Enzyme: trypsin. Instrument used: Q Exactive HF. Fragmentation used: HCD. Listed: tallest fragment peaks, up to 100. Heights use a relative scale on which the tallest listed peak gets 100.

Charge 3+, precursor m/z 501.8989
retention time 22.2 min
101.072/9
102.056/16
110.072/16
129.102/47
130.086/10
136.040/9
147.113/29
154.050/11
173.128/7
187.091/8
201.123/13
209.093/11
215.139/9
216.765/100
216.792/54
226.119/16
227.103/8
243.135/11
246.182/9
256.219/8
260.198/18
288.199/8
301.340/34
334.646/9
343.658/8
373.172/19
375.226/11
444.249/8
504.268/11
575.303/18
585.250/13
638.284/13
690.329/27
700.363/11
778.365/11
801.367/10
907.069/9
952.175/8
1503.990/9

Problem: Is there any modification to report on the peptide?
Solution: Modifications to report: none.

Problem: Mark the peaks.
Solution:
| m/z | ion |
|---|---|
| 101.072 | imm Q |
| 102.056 | imm E |
| 129.102 | y1-H2O |
| 130.086 | y1-NH3 |
| 147.113 | y1 |
| 187.091 | b3++ |
| 226.119 | b2-H2O |
| 227.103 | b2-NH3 |
| 246.182 | y2 |
| 334.646 | b6-H2O++ |
| 343.658 | b6++ |
| 373.172 | b3 |
| 375.226 | y3 |
| 504.268 | y4 |
| 575.303 | y5 |
| 585.250 | b5 |
| 690.329 | y6 |
| 801.367 | y7-NH3 |

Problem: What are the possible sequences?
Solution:
- DKEPDTQDAEEVK, probability 0.99

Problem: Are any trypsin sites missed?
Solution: Cleavage did not occur after K2; the total is 1.

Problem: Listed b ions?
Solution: b3, b5 and b6.

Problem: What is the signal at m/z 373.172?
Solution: The annotation at m/z 373.172 is b3, which stands for the first 3 residues (DKE), charge 1+.

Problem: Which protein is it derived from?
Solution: Kinesin heavy chain isoform 5A (Kif5a, P33175), residues 684 to 696.